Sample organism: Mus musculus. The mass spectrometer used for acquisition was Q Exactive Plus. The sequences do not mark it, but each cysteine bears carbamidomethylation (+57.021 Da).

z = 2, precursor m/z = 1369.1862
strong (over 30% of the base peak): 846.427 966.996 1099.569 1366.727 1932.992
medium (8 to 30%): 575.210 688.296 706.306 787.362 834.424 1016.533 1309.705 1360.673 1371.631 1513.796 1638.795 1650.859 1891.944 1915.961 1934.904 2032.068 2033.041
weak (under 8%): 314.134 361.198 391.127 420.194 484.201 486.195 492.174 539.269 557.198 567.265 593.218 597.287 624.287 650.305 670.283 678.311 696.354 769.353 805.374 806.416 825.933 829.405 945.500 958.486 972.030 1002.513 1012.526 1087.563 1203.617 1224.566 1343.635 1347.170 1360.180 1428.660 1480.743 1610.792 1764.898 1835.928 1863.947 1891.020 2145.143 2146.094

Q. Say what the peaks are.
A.
mz,ion
361.20,y2 +WR
650.31,y5 +GTM
846.43,y7 +PV
945.50,y8 +V
1002.51,y9 +G
1099.57,y10 +P
1309.71,y12 +PI
1366.73,y13 +G
1513.80,y14 +F
1650.86,y15 +H
825.93,y15^2
1764.90,y16 +N
1835.93,y17 +A
1932.99,y18 +P
967.00,y18^2
2032.07,y19 +V
1016.53,y19^2
1203.62,y22^2 +CTI
492.17,b4
593.22,b5 +T
706.31,b6 +I
805.37,b7 +V
1224.57,b11
1371.63,b12 +F
1428.66,b13 +G
1638.80,b15 +PI
1891.94,b18 +PGV
829.41,y7-NH3
1915.96,y18-NH3
958.49,y18-NH3^2
314.13,b3-H2O
575.21,b5-H2O
688.30,b6-H2O
787.36,b7-H2O
678.31,a6
1343.64,a12
1610.79,a15
1863.95,a18
1360.18,parent-H2O^2
1360.67,parent-NH3^2
391.13,int TEC
420.19,int PANH
567.27,int PANHF
624.29,int PANHFG
2033.04,y19+i

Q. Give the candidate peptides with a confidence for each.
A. TTECTIVPANHFGPIPGVPVGTMWR - almost certain, 99%

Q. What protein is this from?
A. E3 ubiquitin-protein ligase UHRF1 (Uhrf1, Q8VDF2), residues 412 to 436.

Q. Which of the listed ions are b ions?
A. b4, b5, b6, b7, b11, b12, b13, b15 and b18.

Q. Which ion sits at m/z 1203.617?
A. That's y22^2 at m/z 1203.617, in other words the last 22 residues (CTIVPANHFGPIPGVPVGTMWR), charge 2+.